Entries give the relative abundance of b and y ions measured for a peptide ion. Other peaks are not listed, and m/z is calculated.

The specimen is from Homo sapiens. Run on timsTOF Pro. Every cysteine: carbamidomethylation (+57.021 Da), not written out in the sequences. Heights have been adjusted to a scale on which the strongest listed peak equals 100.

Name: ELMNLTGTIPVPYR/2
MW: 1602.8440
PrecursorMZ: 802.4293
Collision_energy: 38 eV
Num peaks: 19
243.134 46 b2
374.174 28 b3
435.235 84 y3
488.217 20 b4
534.303 8 y4
601.301 42 b5
631.356 100 y5
702.349 36 b6
744.440 32 y6
759.371 20 b7
845.488 11 y7
860.418 18 b8
902.509 67 y8
973.502 14 b9
1003.557 42 y9
1116.641 24 y10
1169.623 33 b11
1230.684 13 y11
1361.725 26 y12

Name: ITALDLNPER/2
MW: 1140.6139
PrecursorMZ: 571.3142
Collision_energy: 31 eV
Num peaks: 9
286.176 82 b3
399.260 65 b4
401.214 69 y3
515.257 87 y4
628.341 60 y5
743.368 96 y6
856.452 64 y7
927.489 65 y8
1028.537 100 y9

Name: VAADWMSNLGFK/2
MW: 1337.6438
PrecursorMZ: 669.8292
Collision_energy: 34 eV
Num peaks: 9
357.177 39 b4
543.256 61 b5
578.330 77 y5
665.362 74 y6
796.402 68 y7
982.482 100 y8
1097.508 57 y9
1168.546 55 y10
1239.583 39 y11

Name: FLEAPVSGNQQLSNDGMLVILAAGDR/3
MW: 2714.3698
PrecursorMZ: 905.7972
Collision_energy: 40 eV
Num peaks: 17
261.160 84 b2
418.204 53 y4
461.239 59 b4
489.242 57 y5
602.326 68 y6
615.829 88 y12²⁺
657.361 100 b6
715.410 67 y7
744.393 61 b7
801.414 79 b8
814.478 57 y8
836.938 62 y16²⁺
915.457 77 b9
927.562 66 y9
1043.516 68 b10
1079.550 51 y21²⁺
1115.624 54 y11

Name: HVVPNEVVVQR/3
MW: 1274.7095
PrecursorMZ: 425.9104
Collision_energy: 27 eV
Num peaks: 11
237.135 53 b2
303.178 34 y2
336.203 27 b3
402.246 65 y3
433.256 31 b4
501.314 100 y4
547.299 44 b5
600.383 95 y5
676.341 45 b6
729.425 29 y6
775.410 20 b7

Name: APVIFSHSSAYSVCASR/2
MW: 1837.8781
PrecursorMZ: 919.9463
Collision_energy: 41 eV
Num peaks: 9
333.188 89 y3
381.250 66 b4
615.350 71 b6
752.409 22 b7
1000.452 79 y9
1087.484 100 y10
1224.543 71 y11
1311.575 56 y12
1458.643 53 y13

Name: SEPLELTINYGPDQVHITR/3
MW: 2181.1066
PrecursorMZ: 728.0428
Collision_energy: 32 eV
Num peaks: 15
217.082 54 b2
276.167 89 y2
389.251 56 y3
526.310 53 y4
593.304 81 y10²⁺
625.378 15 y5
650.326 100 y11²⁺
669.345 89 b6
757.392 45 y13²⁺
813.934 46 y14²⁺
934.997 62 y16²⁺
965.516 33 y8
983.523 61 y17²⁺
1022.538 41 y9
1185.601 45 y10

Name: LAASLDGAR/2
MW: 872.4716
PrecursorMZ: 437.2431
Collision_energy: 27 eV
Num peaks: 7
303.178 18 y3
418.204 34 y4
456.282 15 b5
531.289 44 y5
618.321 33 y6
689.358 100 y7
760.395 93 y8

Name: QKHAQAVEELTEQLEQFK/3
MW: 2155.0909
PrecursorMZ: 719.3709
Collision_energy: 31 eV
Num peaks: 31
382.214 7 b7²⁺
422.240 90 y3
465.257 40 b4
511.257 67 b9²⁺
511.761 72 y8²⁺
551.282 43 y4
567.799 76 b10²⁺
568.303 72 y9²⁺
593.315 40 b5
618.323 75 b11²⁺
664.353 52 b6
664.366 50 y5
682.844 78 b12²⁺
697.346 78 y11²⁺
746.873 56 b13²⁺
746.880 45 y12²⁺
763.421 46 b7
792.425 59 y6
803.415 70 b14²⁺
846.428 57 y14²⁺
867.936 100 b15²⁺
892.464 17 b8
921.468 46 y7
931.966 55 b16²⁺
1005.500 76 b17²⁺
1021.506 35 b9
1022.515 57 y8
1134.590 38 b10
1135.599 17 y9
1264.642 31 y10
1393.685 46 y11

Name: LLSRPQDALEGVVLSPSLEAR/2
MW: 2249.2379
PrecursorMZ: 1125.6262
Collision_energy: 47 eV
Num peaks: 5
246.156 98 y2
672.367 86 y6
810.447 73 b7
1123.611 75 b10
1127.642 100 y11

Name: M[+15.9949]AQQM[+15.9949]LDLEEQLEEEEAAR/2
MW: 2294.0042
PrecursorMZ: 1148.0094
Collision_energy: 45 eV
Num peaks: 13
246.156 61 y2
347.138 49 b3
475.197 100 b4
575.278 43 y5
622.232 73 b5
833.364 52 y7
963.427 75 b8
1092.470 41 b9
1203.549 51 y10
1221.513 41 b10
1349.571 30 b11
1462.655 42 b12
1560.702 45 y13